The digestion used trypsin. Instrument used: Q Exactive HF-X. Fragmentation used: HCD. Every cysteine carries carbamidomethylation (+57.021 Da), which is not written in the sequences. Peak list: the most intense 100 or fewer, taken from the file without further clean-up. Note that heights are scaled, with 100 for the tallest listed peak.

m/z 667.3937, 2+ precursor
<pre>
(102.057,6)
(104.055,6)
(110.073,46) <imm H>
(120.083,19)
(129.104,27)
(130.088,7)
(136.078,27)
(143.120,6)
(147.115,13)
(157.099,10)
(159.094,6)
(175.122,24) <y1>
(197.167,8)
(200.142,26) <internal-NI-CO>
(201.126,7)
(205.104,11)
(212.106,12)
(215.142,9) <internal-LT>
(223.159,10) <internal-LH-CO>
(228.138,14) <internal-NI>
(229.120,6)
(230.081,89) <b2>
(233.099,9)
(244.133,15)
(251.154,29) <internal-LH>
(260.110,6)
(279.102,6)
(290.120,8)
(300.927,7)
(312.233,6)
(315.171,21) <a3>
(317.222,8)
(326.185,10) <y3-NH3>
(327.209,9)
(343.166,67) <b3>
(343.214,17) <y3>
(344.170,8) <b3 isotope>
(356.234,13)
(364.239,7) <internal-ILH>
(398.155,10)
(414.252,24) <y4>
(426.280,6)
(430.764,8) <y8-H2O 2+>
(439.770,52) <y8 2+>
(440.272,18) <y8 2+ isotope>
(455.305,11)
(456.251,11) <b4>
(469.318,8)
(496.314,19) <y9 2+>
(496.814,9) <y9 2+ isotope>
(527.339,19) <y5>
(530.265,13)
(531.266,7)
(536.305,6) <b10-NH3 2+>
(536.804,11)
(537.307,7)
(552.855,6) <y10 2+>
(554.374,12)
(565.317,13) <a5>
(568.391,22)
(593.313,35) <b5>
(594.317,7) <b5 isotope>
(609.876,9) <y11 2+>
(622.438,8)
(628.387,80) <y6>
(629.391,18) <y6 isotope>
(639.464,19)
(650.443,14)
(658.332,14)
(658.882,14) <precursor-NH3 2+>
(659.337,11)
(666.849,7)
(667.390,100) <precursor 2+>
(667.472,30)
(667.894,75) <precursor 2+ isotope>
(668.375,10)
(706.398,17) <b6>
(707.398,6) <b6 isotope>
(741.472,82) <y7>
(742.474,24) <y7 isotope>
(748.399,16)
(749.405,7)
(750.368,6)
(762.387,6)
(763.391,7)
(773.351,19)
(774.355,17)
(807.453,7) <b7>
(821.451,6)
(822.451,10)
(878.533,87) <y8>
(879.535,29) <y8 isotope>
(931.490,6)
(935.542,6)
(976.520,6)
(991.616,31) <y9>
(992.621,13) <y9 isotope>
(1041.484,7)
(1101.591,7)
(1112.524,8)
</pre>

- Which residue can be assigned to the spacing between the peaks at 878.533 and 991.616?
  The spacing comes out at 113.083. That corresponds to leucine or isoleucine (L/I), residue mass 113.084.

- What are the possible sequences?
  DNILHLTIAPAR
Match confidence: 0.99